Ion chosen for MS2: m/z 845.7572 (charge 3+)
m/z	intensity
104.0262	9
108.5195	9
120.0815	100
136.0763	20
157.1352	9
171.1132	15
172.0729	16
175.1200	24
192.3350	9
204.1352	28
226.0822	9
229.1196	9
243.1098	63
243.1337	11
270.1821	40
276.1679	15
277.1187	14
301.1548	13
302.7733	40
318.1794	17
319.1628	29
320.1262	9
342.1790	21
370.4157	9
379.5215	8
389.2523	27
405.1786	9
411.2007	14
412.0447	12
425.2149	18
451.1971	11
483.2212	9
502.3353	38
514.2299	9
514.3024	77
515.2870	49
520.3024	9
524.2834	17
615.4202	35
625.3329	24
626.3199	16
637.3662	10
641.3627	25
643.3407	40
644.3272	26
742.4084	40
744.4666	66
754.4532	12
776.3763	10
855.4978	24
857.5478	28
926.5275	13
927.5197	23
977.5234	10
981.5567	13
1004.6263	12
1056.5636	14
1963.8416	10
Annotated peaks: 175.1200: y1 | 276.1679: y2 | 389.2523: y3 | 502.3353: y4 | 615.4202: y5 | 744.4666: y6 | 857.5478: y7 | 1004.6263: y8 | 171.1132: b2 | 270.1821: b3 | 120.0815: imm F | 136.0763: imm Y
Possible sequences:
1. GLVLYFDDEGFC(cam)DFLELILTR (0.99)
Mods: carbamidomethylation on C12
Elemental formula: C118H175N25O35S
Precursor error: +3.7 ppm
Explained intensity: 32%
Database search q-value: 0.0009
Observed mass: 2534.250 Da
Order not fixed by the main ion series: G1-L2, L4-D13

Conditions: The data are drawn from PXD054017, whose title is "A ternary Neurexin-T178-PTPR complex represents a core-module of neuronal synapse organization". Organisms in this study: Mus musculus and Rattus norvegicus. Multi-epitope affinity purifications with many antibodies against synaptic proteins, using solubilized mouse brain membranes, were analysed by label-free MS to map trans-synaptic protein networks; IgG and target-knockout APs serve as negative controls. Knockdown of the tetraspanin T178B in cultured neurons tested its role in the Neurexin-T178-PTPR core module. Peptides were generated by digestion with trypsin. Fragmented by HCD.